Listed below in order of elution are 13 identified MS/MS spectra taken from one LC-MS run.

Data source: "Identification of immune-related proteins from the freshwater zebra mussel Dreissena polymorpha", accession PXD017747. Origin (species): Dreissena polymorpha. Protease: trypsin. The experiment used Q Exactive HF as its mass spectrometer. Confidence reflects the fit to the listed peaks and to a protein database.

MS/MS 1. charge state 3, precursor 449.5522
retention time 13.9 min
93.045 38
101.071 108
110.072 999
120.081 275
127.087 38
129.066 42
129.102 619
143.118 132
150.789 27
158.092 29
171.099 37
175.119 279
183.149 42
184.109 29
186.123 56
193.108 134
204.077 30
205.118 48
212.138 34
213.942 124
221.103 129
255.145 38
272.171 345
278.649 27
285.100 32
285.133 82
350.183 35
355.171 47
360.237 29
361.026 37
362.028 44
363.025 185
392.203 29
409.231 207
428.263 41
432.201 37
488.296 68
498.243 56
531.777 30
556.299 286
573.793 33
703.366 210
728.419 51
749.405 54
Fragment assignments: {"immonium H": 110.072, "immonium F": 120.081, "y1-NH3": 158.092, "y1": 175.119, "int(GK)": 186.123, "y3²⁺": 205.118, "b2-CH4SO": 221.103, "y2-NH3": 255.145, "y2": 272.171, "y4²⁺": 278.649, "b2": 285.100, "int(FH)": 285.133, "y3-NH3": 392.203, "y3": 409.231, "int(FFH)": 432.201, "y9²⁺": 531.777, "y4": 556.299, "y5": 703.366}
Plausible peptides: {"HM[+15.9949]SSGKFFHPR": "99%"}
Formula: C60H87N19O15S | Calculated mass: 1345.6350 Da

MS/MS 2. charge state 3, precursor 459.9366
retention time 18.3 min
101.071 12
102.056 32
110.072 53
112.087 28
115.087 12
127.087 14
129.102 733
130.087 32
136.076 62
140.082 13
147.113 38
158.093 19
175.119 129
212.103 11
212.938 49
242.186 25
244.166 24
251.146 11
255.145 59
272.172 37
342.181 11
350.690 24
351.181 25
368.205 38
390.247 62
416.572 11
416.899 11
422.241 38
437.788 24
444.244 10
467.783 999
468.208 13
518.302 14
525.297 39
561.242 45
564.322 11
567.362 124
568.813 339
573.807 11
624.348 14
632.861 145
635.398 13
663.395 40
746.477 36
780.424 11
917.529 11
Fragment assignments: {"immonium R-NH3": 112.087, "y1-NH3": 158.093, "y1": 175.119, "int(PN)": 212.103, "b2": 242.186, "y2-NH3": 255.145, "y2": 272.172, "int(PNR)": 368.205, "y11³⁺": 422.241, "b4": 444.244, "y8²⁺": 467.783, "y9²⁺": 525.297, "int(PNRPV)": 564.322, "y5": 567.362, "y10²⁺": 568.813, "y11-NH3²⁺": 624.348, "y11²⁺": 632.861, "int(PNRPVV)": 663.395, "y8-NH3": 917.529}
Plausible peptides: {"IKSDPNRPVVPR": "99%"}
Formula: C60H104N20O17 | Calculated mass: 1376.7888 Da

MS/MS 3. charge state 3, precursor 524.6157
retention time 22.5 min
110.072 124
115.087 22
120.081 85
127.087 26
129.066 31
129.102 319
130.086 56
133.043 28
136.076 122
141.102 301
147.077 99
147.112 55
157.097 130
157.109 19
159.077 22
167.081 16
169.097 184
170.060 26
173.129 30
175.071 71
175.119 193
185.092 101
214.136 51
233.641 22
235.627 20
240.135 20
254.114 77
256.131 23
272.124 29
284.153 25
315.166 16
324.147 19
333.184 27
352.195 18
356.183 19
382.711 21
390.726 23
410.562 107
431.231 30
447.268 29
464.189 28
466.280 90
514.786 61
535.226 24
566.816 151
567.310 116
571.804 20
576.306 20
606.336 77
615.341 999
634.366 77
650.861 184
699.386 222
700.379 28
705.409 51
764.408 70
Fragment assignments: {"int(PA-CO)": 141.102, "a2": 147.077, "int(SP-CO)": 157.097, "y1-H2O": 157.109, "int(SP-H2O)": 167.081, "int(PA)": 169.097, "b2": 175.071, "y1": 175.119, "int(SP)": 185.092, "y4²⁺": 233.641, "int(APA)": 240.135, "b3-H2O": 254.114, "int(SPA)": 256.131, "b3": 272.124, "y3-NH3": 352.195, "y4": 466.280, "y10-NH3²⁺": 514.786, "y11²⁺": 566.816, "y12-H2O²⁺": 606.336, "y12²⁺": 615.341, "y6": 634.366, "y13²⁺": 650.861, "y14²⁺": 699.386, "y7": 705.409}
Plausible peptides: {"SSPAPSPSRAPAPPPR": "99%"}
Formula: C68H110N22O21 | Calculated mass: 1570.8216 Da

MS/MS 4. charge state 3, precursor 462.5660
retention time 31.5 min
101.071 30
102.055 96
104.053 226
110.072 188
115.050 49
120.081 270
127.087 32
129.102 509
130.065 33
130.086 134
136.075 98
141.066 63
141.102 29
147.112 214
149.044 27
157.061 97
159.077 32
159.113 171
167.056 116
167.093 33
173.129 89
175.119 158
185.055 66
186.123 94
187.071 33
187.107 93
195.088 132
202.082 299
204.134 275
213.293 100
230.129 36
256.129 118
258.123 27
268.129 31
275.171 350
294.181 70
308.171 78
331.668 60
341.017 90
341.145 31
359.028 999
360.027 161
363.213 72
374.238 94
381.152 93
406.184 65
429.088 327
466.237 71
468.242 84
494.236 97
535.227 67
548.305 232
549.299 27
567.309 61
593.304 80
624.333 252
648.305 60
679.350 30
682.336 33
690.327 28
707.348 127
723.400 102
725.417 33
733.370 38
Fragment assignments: {"immonium E": 102.055, "immonium M": 104.053, "immonium H": 110.072, "y1-H2O": 129.102, "y1-NH3": 130.086, "y1": 147.112, "a2": 159.077, "y2-H2O": 186.123, "b2": 187.071, "y2-NH3": 187.107, "y2": 204.134, "y3": 275.171, "int(GHI)": 308.171, "y4": 374.238, "b4": 381.152, "a5": 466.237, "b5": 494.236, "y6": 548.305, "b6": 593.304, "y7": 679.350, "b7-NH3": 690.327, "b7": 707.348}
Plausible peptides: {"GEGHIVNMSSVAGK": "99%"}
Formula: C57H96N18O20S | Calculated mass: 1384.6769 Da

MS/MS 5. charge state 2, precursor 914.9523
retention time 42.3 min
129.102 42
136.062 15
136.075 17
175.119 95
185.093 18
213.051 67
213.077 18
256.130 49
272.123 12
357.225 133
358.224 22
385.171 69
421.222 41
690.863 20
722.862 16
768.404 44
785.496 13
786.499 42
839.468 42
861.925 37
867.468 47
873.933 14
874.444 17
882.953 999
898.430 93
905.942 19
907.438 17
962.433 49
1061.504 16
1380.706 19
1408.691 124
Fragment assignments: {"y1": 175.119, "b2": 185.093, "b3": 256.130, "int(AAE)": 272.123, "y3-CH4SO": 357.225, "b4": 385.171, "y3": 421.222, "y13²⁺": 722.862, "b7": 768.404, "a8": 839.468, "b8": 867.468, "prec-CH4SO²⁺": 882.953, "prec-H2O²⁺": 905.942, "y9": 962.433, "y10": 1061.504, "b14": 1408.691}
Plausible peptides: {"[+42.0106]-AAAEVQRVPSNAGDM[+15.9949]VR": "90%"}
Formula: C74H125N25O27S | Calculated mass: 1827.8897 Da

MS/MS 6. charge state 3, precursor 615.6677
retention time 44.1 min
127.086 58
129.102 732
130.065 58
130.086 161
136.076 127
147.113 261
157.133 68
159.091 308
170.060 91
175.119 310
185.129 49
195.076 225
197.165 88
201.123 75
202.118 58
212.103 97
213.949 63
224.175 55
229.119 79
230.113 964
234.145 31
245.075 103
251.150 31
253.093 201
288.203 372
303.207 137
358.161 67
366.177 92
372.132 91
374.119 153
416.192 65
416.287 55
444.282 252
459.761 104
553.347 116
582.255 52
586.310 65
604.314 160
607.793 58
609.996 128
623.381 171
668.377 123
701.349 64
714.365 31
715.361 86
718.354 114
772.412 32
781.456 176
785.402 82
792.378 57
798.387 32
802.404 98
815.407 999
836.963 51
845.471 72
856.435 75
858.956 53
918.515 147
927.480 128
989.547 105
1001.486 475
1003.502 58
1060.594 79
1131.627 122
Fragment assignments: {"y1-H2O": 129.102, "y1-NH3": 130.086, "y1": 147.113, "b2-H2O": 224.175, "y3": 303.207, "int(LDE)": 358.161, "int(HLD)": 366.177, "int(DEE)": 374.119, "y4": 416.287, "y8²⁺": 459.761, "y5": 553.347, "prec-NH3³⁺": 609.996, "y6": 668.377, "b6": 714.365, "b13²⁺": 715.361, "y7": 781.456, "b7": 785.402, "y15²⁺": 802.404, "b8": 856.435, "y16²⁺": 858.956, "y8": 918.515, "b9": 927.480, "y9": 989.547, "y10": 1060.594, "y11": 1131.627}
Plausible peptides: {"KLDEEVAAAHLDHLGVK": "99%"}
Formula: C81H133N23O26 | Calculated mass: 1843.9792 Da
Probable second peptide in the scan: TQWPNC[+57.0215]PSIK, charge 2, m/z 615.80; its peaks: b2 230.113, b3 416.192, y4 444.282, y5 604.314, y6 718.354, y7 815.407, y8 1001.486

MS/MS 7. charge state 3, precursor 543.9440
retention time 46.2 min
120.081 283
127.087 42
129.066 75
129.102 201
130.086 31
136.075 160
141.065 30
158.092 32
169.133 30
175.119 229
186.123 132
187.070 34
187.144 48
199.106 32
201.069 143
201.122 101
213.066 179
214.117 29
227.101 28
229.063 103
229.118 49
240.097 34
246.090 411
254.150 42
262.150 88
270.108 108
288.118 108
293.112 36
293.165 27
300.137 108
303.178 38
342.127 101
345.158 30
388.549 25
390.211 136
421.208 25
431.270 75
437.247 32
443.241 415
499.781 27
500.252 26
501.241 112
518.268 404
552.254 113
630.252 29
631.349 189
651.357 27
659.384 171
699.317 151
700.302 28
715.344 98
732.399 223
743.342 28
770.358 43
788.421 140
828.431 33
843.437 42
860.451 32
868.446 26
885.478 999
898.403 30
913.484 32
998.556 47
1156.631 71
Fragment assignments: {"y1-NH3": 158.092, "y1": 175.119, "int(NV-CO)": 186.123, "int(EG)": 187.070, "int(PE-CO)": 199.106, "int(VE-CO)": 201.122, "int(NV)": 214.117, "int(PE)": 227.101, "b2-NH3": 229.063, "int(VE)": 229.118, "b2": 246.090, "int(EGT-H2O)": 270.108, "int(EGT)": 288.118, "y2": 303.178, "int(PED)": 342.127, "b3": 345.158, "y3": 431.270, "y7²⁺": 443.241, "y8²⁺": 499.781, "y5": 659.384, "y6": 788.421, "y7-NH3": 868.446, "y7": 885.478, "y8": 998.556, "y10": 1156.631}
Plausible peptides: {"MNVEGTLPEDLKQR": "90%"}
Formula: C68H116N20O24S | Calculated mass: 1628.8192 Da

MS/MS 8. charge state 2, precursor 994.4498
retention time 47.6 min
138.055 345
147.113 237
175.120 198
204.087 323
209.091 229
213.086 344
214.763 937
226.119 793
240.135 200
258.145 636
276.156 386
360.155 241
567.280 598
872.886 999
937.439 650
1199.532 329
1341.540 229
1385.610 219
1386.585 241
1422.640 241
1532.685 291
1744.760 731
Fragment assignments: {"y1": 147.113, "int(PD)": 213.086, "b2-H2O": 226.119, "y2-H2O": 258.145, "y2": 276.156, "int(PDF)": 360.155, "y4": 567.280, "y13²⁺": 872.886, "y9": 1199.532, "y10": 1385.610, "y11": 1532.685, "y13": 1744.760}
Plausible peptides: {"DKPDFWMTREDYQEK": "99%"}
Formula: C88H126N22O29S | Calculated mass: 1986.8782 Da

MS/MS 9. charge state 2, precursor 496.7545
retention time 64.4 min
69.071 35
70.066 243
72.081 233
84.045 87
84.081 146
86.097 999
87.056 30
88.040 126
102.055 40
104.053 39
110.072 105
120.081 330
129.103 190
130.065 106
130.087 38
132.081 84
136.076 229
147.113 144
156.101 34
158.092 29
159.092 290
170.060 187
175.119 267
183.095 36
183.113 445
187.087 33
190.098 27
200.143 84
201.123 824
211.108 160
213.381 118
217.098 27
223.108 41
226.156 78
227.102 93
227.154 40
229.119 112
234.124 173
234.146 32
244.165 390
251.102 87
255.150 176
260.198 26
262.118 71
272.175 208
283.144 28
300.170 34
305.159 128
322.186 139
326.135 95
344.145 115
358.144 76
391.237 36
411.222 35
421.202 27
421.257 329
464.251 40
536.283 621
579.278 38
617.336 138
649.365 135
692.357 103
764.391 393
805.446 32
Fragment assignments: {"immonium V": 72.081, "immonium E-H2O": 84.045, "immonium L/I": 86.097, "immonium D": 88.040, "a1": 102.055, "immonium F": 120.081, "y1-NH3": 158.092, "y1": 175.119, "a2": 201.123, "b2-H2O": 211.108, "b2": 229.119, "y2-NH3": 305.159, "y2": 322.186, "b3-H2O": 326.135, "b3": 344.145, "y3": 421.257, "y4": 536.283, "y5": 649.365, "y6": 764.391}
Plausible peptides: {"EVDIDVFR": "99%"}
Formula: C44H69N11O15 | Calculated mass: 991.4975 Da

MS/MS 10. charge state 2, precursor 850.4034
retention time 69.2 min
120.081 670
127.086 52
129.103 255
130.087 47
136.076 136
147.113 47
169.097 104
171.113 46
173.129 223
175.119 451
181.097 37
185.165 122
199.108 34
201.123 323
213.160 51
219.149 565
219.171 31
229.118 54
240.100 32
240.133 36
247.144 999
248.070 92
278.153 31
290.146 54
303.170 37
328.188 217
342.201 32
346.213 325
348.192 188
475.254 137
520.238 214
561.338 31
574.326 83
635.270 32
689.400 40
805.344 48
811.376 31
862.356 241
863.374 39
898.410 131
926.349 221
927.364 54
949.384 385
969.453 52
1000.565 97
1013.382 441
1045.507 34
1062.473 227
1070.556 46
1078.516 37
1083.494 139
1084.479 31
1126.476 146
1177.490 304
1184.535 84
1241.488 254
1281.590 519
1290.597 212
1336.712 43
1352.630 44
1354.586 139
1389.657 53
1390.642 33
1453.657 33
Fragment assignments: {"immonium F": 120.081, "immonium Y": 136.076, "a2": 173.129, "y1": 175.119, "b2": 201.123, "y2": 290.146, "b3": 348.192, "y6": 811.376, "y7": 898.410, "y8": 969.453, "y9": 1083.494, "y10": 1184.535, "y11": 1281.590, "y12": 1352.630}
Plausible peptides: {"SLFAPTNASMYNLDR": "90%"}
Formula: C74H114N20O24S | Calculated mass: 1698.8036 Da

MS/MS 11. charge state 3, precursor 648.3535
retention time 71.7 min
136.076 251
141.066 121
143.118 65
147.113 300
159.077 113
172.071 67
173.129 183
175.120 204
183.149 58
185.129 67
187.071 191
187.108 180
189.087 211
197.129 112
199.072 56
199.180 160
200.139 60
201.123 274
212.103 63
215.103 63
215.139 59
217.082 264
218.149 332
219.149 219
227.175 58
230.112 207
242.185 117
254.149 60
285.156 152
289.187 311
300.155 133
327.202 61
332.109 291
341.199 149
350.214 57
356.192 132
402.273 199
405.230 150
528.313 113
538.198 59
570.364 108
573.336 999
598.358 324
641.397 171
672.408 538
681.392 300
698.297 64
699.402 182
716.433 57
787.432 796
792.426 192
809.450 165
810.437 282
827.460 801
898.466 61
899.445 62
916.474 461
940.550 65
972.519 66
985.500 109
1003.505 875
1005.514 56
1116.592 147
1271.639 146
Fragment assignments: {"y1": 147.113, "a2": 159.077, "int(GN)": 172.071, "int(LA)": 185.129, "b2": 187.071, "int(DV-CO)": 187.108, "int(SE-CO)": 189.087, "int(LT-H2O)": 197.129, "int(SE-H2O)": 199.072, "y2-H2O": 200.139, "y2-NH3": 201.123, "int(TQ-H2O)": 212.103, "int(DV)": 215.103, "int(LT)": 215.139, "int(SE)": 217.082, "y2": 218.149, "int(TQ)": 230.112, "int(LK)": 242.185, "int(GNL)": 285.156, "y3": 289.187, "b3": 300.155, "int(SED)": 332.109, "b7-H2O²⁺": 341.199, "int(GNLA)": 356.192, "y4": 402.273, "b8-H2O²⁺": 405.230, "a6": 570.364, "y6": 573.336, "b6": 598.358, "y7": 672.408, "b7-H2O": 681.392, "b7": 699.402, "y8": 787.432, "b8-H2O": 809.450, "b8-NH3": 810.437, "b8": 827.460, "y9-H2O": 898.466, "y9-NH3": 899.445, "y9": 916.474, "b9": 940.550, "y10-H2O": 985.500, "y10": 1003.505, "y11": 1116.592, "b12": 1271.639}
Plausible peptides: {"ADLKGLTQISEDVGNLAAK": "99%"}
Formula: C83H143N23O30 | Calculated mass: 1942.0371 Da

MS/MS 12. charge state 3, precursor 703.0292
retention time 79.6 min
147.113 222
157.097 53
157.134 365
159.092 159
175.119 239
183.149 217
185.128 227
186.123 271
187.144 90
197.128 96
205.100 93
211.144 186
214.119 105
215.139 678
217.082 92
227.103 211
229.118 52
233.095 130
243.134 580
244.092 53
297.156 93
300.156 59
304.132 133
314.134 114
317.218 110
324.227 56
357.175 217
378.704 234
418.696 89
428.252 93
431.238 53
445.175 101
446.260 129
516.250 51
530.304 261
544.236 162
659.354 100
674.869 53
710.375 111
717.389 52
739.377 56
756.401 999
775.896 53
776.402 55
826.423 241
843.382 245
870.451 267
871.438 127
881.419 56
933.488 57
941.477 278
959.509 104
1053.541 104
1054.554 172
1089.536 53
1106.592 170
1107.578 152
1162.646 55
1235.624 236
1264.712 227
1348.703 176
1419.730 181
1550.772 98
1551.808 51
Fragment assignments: {"a2": 157.134, "y1": 175.119, "b2": 185.128, "b3": 300.156, "int(PES)": 314.134, "int(PIL)": 324.227, "int(EVQ)": 357.175, "y6²⁺": 378.704, "y3": 431.238, "int(PESM)": 445.175, "y4": 530.304, "y5": 659.354, "y6-NH3": 739.377, "y6": 756.401, "b8": 843.382, "y7": 870.451, "y8": 941.477, "b10": 1053.541, "y9": 1054.554, "y11": 1264.712}
Plausible peptides: {"ALDPESMVPILANPEVQQR": "90%"}
Formula: C91H151N25O30S | Calculated mass: 2106.0779 Da

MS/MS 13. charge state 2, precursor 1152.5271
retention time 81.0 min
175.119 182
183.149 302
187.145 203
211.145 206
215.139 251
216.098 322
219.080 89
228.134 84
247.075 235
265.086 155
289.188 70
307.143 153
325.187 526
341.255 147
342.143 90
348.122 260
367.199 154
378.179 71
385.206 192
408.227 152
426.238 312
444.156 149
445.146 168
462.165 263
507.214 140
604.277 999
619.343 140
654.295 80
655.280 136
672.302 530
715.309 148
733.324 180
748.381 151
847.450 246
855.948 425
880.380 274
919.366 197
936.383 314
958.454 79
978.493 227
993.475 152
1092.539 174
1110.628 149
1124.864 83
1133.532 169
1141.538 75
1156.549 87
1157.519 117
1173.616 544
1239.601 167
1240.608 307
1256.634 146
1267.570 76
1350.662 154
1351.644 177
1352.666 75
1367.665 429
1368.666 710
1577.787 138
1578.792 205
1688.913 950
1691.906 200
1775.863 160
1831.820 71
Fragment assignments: {"y2": 307.143, "b4-H2O": 342.143, "y3": 378.179, "y4": 507.214, "y5": 604.277, "y6-H2O": 715.309, "y6": 733.324, "y7": 880.380, "y8": 993.475, "y9": 1156.549, "y10-NH3": 1267.570, "y15": 1831.820}
Plausible peptides: {"GTNSLGDFEVQYIFEPEAC[+57.0215]K": "90%"}
Formula: C102H150N24O35S | Calculated mass: 2303.0416 Da
Probable second peptide in the scan: KLVYDEVMNFQPINTMDMD, charge 2, m/z 1152.02; its peaks: y2 265.086, b3 341.255, b5 619.343, b7 847.450, y8 936.383, b8 978.493, b9 1092.539, b10 1239.601, b11 1367.665